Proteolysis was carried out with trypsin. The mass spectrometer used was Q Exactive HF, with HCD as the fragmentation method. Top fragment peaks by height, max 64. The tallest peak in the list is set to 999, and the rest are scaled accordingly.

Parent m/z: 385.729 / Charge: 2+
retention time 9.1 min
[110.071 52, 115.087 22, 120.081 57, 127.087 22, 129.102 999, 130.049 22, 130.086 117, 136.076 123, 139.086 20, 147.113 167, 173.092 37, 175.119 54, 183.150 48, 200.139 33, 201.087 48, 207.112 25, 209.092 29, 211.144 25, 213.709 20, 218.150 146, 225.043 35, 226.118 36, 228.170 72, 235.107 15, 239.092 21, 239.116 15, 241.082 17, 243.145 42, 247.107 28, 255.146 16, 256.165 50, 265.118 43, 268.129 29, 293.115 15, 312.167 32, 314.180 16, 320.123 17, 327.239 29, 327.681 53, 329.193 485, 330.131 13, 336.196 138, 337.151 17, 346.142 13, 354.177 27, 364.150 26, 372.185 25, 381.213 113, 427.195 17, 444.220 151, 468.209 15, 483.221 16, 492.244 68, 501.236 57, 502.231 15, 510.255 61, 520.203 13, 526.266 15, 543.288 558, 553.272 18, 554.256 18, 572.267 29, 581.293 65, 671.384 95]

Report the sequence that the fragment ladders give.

Precursor (2+) at m/z 385.729: neutral mass 769.443 Da.

Series: y; read from: C-terminus; start: water plus a proton (19.018):
y1 175.119: +156.101 = R
y3 329.193: +154.074 = a gap (could be G + P, in either order)
y4 444.220: +115.027 = D
y5 543.288: +99.068 = V
y6 671.384: +128.096 = K
End of the y ladder to MH+: 99.07 = V

b ladder from the N-terminus, baseline proton = 1.007:
b2 228.170: +227.163 = a gap (could be K + V, in either order)
b3 327.239: +99.069 = V

So far the sequence reads VKVD[gap 154.074]R, with masses in place of the unread parts.

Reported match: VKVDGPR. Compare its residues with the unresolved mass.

GP accounts for the 154.074 gap (calc. 154.074).
The peptide's calculated mass is 769.445 Da.

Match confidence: 0.99
What each peak is: y1+ = 175.119 | b2-NH3+ = 211.144 | b2+ = 228.170 | y2-NH3+ = 255.146 | y3-NH3+ = 312.167 | b3+ = 327.239 | y6-NH3++ = 327.681 | y3+ = 329.193 | y6++ = 336.196 | y4-NH3+ = 427.195 | y4+ = 444.220 | y5-NH3+ = 526.266 | y5+ = 543.288 | y6+ = 671.384
Further peaks fit a co-eluting peptide: NKEEAAEYAK [z=3] - y1+ = 147.113 | y2+ = 218.150 | b2+ = 243.145 | b3+ = 372.185 | y3+ = 381.213 | y4+ = 510.255 | b5+ = 572.267 | y5+ = 581.293